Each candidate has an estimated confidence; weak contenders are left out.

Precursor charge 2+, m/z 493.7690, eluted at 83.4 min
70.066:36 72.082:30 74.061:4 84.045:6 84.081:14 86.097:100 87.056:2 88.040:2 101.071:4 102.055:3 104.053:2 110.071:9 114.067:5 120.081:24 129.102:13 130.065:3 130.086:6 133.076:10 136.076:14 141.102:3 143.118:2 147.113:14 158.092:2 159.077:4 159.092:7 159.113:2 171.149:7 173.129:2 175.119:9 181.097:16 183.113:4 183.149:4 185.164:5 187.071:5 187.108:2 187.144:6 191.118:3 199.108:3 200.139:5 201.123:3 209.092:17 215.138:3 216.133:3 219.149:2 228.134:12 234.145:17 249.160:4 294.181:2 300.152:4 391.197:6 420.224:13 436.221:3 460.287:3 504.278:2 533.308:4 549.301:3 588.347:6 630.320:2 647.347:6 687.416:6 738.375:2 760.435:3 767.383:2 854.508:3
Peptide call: EPLNIWSK 99%
Modified residues: none | Monoisotopic mass: 985.5233 Da | Backbone bonds with an ion: 6 of 7 | Neutral mass: 985.523 Da
Identified fragments: y1 147.113 | y2 234.145 | y3 420.224 | y4 533.308 | y5 647.347 | y6 760.435 | y1-H2O 129.102 | y1-NH3 130.086 | y2-H2O 216.133 | y5-NH3 630.320 | b2-H2O 209.092 | b4-H2O 436.221 | b5-H2O 549.301 | a1 102.055 | a2 199.108 | int(LN-CO) 200.139 | int(LN) 228.134 | P immonium 70.066 | E-H2O immonium 84.045 | K-NH3 immonium 84.081 | L/I immonium 86.097 | N immonium 87.056 | W immonium 159.092

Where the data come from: The sample originates from Glycine max. The sample was digested using trypsin. The mass spectrometer used for acquisition was Q Exactive HF.